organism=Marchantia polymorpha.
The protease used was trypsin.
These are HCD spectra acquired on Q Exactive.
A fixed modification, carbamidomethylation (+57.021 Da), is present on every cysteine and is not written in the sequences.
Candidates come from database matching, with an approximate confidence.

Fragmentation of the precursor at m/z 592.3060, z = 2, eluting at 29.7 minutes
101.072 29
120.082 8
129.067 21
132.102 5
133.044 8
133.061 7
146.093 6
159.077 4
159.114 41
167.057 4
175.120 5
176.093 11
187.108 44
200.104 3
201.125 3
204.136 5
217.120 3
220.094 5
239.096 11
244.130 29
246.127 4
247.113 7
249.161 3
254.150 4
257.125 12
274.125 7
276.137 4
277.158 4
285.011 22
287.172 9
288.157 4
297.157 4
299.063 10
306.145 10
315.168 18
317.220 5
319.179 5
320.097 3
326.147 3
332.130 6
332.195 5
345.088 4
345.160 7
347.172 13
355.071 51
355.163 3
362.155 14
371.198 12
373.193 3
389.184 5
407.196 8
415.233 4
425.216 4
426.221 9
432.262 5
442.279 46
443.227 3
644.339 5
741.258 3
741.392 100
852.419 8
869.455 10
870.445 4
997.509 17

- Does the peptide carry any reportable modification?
  None.

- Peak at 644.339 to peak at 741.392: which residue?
  Spacing 97.053 -> proline (P), residue mass 97.053.

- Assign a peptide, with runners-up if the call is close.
  SVGAQPSDPVAR [very strong, 99%]

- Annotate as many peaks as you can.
  - y7, 741.392
- y4, 442.279
- b2, 187.108
- a2, 159.114
- Imm-Q, 101.072
- b3, 244.130
- internal GA, 129.067
- b4, 315.168
- y10, 997.509
- internal GAQ, 257.125
- y7^2+, 371.198
- y8, 869.455
- a4, 287.172
- y8-H2O^2+, 426.221
- y8-NH3, 852.419
- y1, 175.120
- y6, 644.339
- b4-H2O, 297.157
- b5-H2O, 425.216
- a5, 415.233
- b5, 443.227
- internal AQ, 200.104